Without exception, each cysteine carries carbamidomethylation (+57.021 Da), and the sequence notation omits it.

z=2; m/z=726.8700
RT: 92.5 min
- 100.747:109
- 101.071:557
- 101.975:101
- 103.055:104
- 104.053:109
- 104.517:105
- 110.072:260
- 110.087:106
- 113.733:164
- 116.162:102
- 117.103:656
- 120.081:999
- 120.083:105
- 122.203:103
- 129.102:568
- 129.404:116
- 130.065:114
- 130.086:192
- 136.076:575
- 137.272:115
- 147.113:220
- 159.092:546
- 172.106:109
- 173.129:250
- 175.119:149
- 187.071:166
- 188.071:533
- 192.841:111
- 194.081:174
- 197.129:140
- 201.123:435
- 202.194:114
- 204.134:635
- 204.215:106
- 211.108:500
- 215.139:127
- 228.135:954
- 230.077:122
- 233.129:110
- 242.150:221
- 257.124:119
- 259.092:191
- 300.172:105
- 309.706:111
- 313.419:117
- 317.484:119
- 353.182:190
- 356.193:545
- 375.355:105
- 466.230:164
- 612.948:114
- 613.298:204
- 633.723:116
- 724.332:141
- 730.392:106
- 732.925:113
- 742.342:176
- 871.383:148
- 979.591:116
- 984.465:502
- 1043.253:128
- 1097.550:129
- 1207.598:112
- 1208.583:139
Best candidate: VQQLLEEFFDGK (confidence 99%)
PTMs: none | Elemental formula: C67H101N15O21 | Theoretical neutral mass: 1451.7296 Da | Precursor mass error: -2.9 ppm | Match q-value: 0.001 | Observed mass: 1451.725 Da
Annotated peaks: 101.071: Q immonium; 120.081: F immonium; 129.102: y1-18; 130.086: y1-17; 147.113: y1; 204.134: y2; 211.108: b2-17; 228.135: b2; 356.193: b3; 466.230: y4; 613.298: y5; 724.332: y6-18; 742.342: y6; 871.383: y7; 984.465: y8; 1097.550: y9; 1207.598: y10-18; 1208.583: y10-17

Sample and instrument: Protease: trypsin. Analysis was carried out on Q Exactive.